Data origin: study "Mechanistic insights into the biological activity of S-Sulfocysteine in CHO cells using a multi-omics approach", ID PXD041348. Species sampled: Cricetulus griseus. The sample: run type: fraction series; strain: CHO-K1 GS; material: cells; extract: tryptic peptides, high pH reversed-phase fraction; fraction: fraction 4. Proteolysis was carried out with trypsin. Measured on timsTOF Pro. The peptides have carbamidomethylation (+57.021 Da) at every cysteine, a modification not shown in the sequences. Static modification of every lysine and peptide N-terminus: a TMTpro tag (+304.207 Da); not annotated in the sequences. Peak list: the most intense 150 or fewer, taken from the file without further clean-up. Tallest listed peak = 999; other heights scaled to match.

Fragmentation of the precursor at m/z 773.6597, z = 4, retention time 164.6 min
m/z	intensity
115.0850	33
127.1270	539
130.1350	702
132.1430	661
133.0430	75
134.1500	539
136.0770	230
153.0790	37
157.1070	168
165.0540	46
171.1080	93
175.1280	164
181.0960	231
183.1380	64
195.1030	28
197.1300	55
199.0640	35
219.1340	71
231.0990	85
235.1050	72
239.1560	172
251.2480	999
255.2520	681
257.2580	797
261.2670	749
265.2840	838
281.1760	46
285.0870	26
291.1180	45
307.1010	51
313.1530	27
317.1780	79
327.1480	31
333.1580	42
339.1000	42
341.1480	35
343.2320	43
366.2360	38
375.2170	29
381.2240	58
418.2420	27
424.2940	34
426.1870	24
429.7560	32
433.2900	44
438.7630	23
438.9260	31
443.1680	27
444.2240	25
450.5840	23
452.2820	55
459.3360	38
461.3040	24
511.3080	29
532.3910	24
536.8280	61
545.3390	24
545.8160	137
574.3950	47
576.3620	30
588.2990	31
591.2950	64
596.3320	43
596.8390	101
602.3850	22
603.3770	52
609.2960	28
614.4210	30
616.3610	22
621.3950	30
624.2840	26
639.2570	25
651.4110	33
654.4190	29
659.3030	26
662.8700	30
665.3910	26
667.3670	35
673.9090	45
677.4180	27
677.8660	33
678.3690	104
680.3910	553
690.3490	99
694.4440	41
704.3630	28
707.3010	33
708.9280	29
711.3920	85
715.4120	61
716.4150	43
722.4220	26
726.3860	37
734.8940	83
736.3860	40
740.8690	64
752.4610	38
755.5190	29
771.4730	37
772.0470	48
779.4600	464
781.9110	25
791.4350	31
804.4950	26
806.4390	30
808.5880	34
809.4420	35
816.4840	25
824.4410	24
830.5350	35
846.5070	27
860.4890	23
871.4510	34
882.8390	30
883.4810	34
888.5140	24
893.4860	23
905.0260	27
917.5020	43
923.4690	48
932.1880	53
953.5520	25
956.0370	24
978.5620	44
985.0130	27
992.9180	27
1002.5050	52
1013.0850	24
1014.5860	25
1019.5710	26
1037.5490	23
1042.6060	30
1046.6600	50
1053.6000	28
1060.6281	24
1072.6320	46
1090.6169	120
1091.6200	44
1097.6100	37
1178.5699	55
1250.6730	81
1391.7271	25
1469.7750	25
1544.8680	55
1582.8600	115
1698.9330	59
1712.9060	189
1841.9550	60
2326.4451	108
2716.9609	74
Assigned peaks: 1090.6169 -> y7 | 545.8160 -> y7++ | 596.3320 -> y8++ +T | 677.8660 -> y9++ +Y | 734.8940 -> y10++ +N | 791.4350 -> y11++ +L | 1712.9060 -> y12 +M | 1841.9550 -> y13 +E | 452.2820 -> b1 +F | 680.3910 -> b3 +ID | 779.4600 -> b4 +V | 1250.6730 -> b8 | 157.1070 -> y1-H2O | 888.5140 -> y5-H2O | 726.3860 -> y10-NH3++ | 1072.6320 -> b7-H2O | 424.2940 -> a1 | 133.0430 -> imm C(cam) | 136.0770 -> imm Y | 127.1270 -> reporter | 130.1350 -> reporter | 132.1430 -> reporter | 134.1500 -> reporter | 1091.6200 -> y7 iso1
Ranked matches:
* FIDVPTLCEMLNYTPSPSKDR (secure)
Modifications: only the fixed ones
Molecular formula: C125[13C]14H221N29[15N]4O41S2
Monoisotopic mass: 3090.6015 Da
Matched intensity: 34%
Taxon: Cricetulus griseus
Precursor neutral mass: 3090.610 Da